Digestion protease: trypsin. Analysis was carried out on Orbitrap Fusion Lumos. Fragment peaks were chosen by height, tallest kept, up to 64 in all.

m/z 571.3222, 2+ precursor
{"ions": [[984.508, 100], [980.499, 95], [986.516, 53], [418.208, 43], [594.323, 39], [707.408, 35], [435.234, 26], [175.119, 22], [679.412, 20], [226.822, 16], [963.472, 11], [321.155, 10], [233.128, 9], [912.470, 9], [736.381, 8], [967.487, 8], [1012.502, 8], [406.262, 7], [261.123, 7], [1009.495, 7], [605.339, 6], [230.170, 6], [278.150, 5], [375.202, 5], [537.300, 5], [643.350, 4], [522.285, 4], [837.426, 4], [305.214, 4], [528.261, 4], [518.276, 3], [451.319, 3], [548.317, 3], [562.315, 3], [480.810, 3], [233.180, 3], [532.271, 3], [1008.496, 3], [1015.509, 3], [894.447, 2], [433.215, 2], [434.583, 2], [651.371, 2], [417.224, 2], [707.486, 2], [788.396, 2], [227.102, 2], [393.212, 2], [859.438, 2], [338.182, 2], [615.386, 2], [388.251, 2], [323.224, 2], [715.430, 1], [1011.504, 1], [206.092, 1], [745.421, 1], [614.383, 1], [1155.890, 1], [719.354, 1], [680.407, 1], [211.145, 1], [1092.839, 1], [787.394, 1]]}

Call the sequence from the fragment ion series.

The precursor sits at m/z 571.3222 with charge 2+, so the neutral mass is 1140.630 Da.

The y series goes from the C-terminus, and its starting value is water plus a proton (19.018):
y1 175.119: +156.101 = R
y2 338.182: +163.063 = Y
y3 435.234: +97.052 = P
y4 548.317: +113.083 = L/I
y5 605.339: +57.022 = G
y6 736.381: +131.042 = M
Intact peptide (MH+) less the final y ion: 405.26 = T with the terminal +304.21

b series, read from the N-terminus, beginning at a proton (1.007):
b1 406.262: +405.255 = T with the terminal +304.21
b2 537.300: +131.038 = M
b3 594.323: +57.023 = G
b4 707.408: +113.085 = L/I
Whole peptide (MH+, less water) minus the last b ion: 416.22 = a gap, not read here

The peptide in the match is [+304.2071]-TMGIPYR, at 1140.629 Da by calculation. Telling L from I takes more than these masses.

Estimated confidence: 0.99
Assigned peaks: y1 175.119, y2 338.182, y3 435.234, y4 548.317, y5 605.339, y6 736.381, b1 406.262, b2 537.300, b3 594.323, b4 707.408, y2-NH3 321.155, y3-H2O 417.224, y3-NH3 418.208, y6-NH3 719.354, a4 679.412, parent-H2O++ 562.315, tag ion 305.214